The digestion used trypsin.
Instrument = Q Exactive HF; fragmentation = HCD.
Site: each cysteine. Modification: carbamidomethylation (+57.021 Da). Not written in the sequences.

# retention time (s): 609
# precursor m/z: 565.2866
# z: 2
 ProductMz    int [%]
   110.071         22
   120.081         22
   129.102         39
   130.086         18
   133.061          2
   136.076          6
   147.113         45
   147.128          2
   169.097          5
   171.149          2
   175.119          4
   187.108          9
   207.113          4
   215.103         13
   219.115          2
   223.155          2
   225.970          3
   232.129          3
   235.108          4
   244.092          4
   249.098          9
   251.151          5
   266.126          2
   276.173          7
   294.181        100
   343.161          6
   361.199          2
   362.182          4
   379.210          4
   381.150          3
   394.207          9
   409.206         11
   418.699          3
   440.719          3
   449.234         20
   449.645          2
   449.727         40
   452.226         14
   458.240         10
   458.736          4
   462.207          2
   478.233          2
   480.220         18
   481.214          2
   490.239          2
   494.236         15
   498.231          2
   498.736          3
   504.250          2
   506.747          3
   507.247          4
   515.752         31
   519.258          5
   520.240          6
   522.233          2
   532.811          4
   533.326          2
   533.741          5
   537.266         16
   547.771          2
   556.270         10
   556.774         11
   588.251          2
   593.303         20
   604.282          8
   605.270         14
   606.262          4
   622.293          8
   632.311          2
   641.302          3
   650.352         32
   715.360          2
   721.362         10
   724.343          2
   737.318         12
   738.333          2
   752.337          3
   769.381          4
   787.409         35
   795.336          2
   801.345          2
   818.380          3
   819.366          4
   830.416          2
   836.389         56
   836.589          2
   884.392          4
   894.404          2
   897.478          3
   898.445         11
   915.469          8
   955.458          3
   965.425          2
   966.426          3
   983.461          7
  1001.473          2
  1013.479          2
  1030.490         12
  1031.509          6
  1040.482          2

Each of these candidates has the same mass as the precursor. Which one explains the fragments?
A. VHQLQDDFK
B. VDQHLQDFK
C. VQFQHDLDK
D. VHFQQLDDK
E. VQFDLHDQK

Pick B, VDQHLQDFK. b and y ions matched to peaks: 9 for A, 19 for B, 4 for C, 4 for D and 5 for E.

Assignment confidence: very high
Assignments:
147.113 → y(1) +K
294.181 → y(2) +F
409.206 → y(3) +D
537.266 → y(4) +Q
650.352 → y(5) +L
787.409 → y(6) +H
394.207 → y(6)^2
915.469 → y(7) +Q
458.240 → y(7)^2
1030.490 → y(8) +D
515.752 → y(8)^2
215.103 → b(2) +VD
343.161 → b(3) +Q
480.220 → b(4) +H
593.303 → b(5) +L
721.362 → b(6) +Q
836.389 → b(7) +D
418.699 → b(7)^2
983.461 → b(8) +F
129.102 → y(1)-18
130.086 → y(1)-17
276.173 → y(2)-18
519.258 → y(4)-18
520.240 → y(4)-17
898.445 → y(7)-17
449.234 → y(7)-18^2
449.727 → y(7)-17^2
506.747 → y(8)-18^2
462.207 → b(4)-18
818.380 → b(7)-18
819.366 → b(7)-17
966.426 → b(8)-17
187.108 → a(2)
452.226 → a(4)
955.458 → a(8)
556.774 → prec-17^2
223.155 → internal HL-28
244.092 → internal DQ
251.151 → internal HL
266.126 → internal QH
379.210 → internal QHL
381.150 → internal DQH
494.236 → internal DQHL
110.071 → Imm-H
120.081 → Imm-F
507.247 → y(8)-18^2+i